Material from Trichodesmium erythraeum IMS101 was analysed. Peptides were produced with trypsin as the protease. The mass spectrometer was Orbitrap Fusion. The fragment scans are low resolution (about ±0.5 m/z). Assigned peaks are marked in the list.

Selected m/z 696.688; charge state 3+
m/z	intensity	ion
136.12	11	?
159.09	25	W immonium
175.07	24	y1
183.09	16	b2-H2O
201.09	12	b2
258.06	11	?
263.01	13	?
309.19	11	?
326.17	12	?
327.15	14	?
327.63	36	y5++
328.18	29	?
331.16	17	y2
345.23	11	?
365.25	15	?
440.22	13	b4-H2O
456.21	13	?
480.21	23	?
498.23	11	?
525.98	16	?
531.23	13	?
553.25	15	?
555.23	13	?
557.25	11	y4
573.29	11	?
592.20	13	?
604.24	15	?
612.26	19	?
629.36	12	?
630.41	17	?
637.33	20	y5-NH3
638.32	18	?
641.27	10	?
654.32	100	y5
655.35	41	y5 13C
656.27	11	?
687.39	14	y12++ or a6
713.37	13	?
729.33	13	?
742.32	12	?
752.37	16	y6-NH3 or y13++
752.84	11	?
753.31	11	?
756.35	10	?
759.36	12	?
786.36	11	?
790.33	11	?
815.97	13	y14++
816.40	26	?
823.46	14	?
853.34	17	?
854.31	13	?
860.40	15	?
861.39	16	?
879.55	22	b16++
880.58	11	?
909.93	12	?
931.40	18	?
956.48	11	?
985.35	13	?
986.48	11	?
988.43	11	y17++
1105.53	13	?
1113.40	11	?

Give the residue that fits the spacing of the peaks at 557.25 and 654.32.
Between the peaks lies a gap of 97.07, matching proline (P), for which the residue mass is 97.05.

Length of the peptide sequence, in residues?
18 residues long.

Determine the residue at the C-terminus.
Arginine, R.

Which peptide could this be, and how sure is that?
#1 LSAWQELTAATFDPPERR	confident

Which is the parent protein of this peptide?
OpcA protein (Tery_0685, Q118F2), residues 262 to 279.

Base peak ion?
Ion: y5. m/z: 654.32. Corresponds to the last 5 residues (PPERR), charge 1+.

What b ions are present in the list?
b2 and b16.

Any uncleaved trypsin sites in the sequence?
Cleavage was missed after R17, for a total of 1.